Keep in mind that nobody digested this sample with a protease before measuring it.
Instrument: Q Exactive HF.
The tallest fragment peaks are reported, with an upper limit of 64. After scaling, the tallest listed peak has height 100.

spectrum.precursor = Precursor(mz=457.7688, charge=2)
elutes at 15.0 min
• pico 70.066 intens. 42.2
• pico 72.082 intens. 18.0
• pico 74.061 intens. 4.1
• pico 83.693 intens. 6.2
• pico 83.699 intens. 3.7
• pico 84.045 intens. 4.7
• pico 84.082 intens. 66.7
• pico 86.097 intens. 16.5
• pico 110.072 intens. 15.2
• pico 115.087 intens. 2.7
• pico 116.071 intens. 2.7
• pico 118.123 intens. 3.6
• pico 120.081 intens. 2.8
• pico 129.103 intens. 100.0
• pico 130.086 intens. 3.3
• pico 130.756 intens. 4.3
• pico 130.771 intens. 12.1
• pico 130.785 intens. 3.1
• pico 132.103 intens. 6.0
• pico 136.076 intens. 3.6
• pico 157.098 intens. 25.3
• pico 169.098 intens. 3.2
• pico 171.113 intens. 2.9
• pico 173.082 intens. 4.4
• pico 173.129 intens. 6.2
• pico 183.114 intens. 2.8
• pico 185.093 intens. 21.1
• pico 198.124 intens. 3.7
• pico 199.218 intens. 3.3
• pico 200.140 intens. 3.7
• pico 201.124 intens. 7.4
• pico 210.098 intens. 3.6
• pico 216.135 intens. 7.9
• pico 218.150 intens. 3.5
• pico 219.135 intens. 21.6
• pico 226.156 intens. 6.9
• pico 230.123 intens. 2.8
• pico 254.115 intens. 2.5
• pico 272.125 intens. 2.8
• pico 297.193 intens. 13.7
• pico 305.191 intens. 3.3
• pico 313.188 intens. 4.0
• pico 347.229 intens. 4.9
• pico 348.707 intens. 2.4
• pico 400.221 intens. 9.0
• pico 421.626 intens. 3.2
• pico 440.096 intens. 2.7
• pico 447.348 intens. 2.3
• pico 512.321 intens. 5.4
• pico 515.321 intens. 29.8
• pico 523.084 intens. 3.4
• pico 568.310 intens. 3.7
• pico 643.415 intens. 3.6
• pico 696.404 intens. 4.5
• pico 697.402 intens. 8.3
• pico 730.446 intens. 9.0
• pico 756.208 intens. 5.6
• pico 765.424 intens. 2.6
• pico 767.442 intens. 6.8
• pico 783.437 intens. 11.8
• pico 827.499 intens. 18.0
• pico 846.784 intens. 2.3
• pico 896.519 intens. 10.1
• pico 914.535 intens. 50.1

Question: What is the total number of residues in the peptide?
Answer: The peptide has 9 residues.

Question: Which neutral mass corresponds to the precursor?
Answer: M = (m/z − 1.00728) × 2 = 913.523 Da.

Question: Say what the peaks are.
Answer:
y(1)	132.10
y(2)	219.14
y(3)	347.23
y(5)	515.32
y(6)	643.42
y(7)	730.45
y(8)	827.50
b(2)	185.09
b(3)	272.13
b(4)	400.22
b(6)	568.31
b(7)	696.40
b(7)++	348.71
b(8)	783.44
y(2)-H2O	201.12
b(3)-H2O	254.12
b(8)-H2O	765.42
a(2)	157.10
p	914.54
internal KPA	297.19
internal PSK	313.19
immonium P	70.07
immonium K-NH3	84.08
immonium L/I	86.10

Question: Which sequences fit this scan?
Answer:
1. SPSKPAKSL	99%

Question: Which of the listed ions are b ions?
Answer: b2, b3, b4, b6, b7 and b8.

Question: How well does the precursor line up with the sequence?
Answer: The computed m/z is 457.7689; the error is therefore -0.3 ppm.